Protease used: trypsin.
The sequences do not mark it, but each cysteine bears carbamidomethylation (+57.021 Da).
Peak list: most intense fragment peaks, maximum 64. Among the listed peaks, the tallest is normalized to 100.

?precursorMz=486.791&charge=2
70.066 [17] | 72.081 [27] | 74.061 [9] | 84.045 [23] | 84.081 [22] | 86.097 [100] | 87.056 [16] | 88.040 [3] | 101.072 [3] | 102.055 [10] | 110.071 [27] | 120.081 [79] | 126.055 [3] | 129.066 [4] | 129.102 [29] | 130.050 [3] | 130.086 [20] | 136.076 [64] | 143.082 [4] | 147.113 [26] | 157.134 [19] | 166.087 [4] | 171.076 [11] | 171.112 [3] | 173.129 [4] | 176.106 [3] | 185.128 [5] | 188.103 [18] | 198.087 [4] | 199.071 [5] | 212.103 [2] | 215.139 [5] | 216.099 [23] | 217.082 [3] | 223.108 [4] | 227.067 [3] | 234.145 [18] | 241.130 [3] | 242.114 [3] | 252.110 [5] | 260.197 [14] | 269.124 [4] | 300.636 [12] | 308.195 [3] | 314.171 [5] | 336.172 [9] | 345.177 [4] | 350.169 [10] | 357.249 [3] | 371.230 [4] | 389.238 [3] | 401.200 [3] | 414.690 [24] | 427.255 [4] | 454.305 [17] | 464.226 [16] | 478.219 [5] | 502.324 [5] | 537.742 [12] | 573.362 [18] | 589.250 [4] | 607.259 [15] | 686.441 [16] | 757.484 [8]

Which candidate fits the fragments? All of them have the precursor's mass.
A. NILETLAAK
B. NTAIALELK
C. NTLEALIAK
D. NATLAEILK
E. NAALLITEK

(B)
Series b and y, matched ions: 1 for A, 8 for B, 3 for C, 5 for D and 1 for E.

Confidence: confident
Assigned peaks:
- y1, 147.113
- y2, 260.197
- y3, 389.238
- y4, 502.324
- y5, 573.362
- y6, 686.441
- y7, 757.484
- b2, 216.099
- y1-H2O, 129.102
- y1-NH3, 130.086
- y3-H2O, 371.230
- b2-H2O, 198.087
- b2-NH3, 199.071
- b3-H2O, 269.124
- a1, 87.056
- a2, 188.103
- internal ALE, 314.171
- internal IALE, 427.255
- imm. T, 74.061
- imm. E-H2O, 84.045
- imm. K-NH3, 84.081
- imm. L/I, 86.097
- imm. E, 102.055